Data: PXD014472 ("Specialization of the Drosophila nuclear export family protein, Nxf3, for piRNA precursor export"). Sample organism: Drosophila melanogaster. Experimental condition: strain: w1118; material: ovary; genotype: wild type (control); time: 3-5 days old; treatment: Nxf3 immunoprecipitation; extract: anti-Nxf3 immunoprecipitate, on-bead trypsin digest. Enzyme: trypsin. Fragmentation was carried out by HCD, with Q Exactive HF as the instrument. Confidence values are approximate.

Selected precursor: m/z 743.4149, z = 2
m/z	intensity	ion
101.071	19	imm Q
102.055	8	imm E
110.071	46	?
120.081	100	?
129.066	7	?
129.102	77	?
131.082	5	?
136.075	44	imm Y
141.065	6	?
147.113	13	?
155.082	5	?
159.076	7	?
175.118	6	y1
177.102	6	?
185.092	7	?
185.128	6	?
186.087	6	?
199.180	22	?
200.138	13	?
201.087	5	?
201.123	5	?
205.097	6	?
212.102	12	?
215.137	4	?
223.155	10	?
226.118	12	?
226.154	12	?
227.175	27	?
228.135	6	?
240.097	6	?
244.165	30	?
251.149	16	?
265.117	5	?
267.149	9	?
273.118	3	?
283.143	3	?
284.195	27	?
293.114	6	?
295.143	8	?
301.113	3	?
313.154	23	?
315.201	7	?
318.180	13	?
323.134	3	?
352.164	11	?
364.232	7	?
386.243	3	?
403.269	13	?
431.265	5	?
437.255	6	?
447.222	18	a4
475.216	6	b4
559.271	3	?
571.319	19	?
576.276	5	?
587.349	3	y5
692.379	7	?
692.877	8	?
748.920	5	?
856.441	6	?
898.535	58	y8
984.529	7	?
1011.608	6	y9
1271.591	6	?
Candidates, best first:
1. [-17.0265]-QSYILPTIVEALR, probability 80%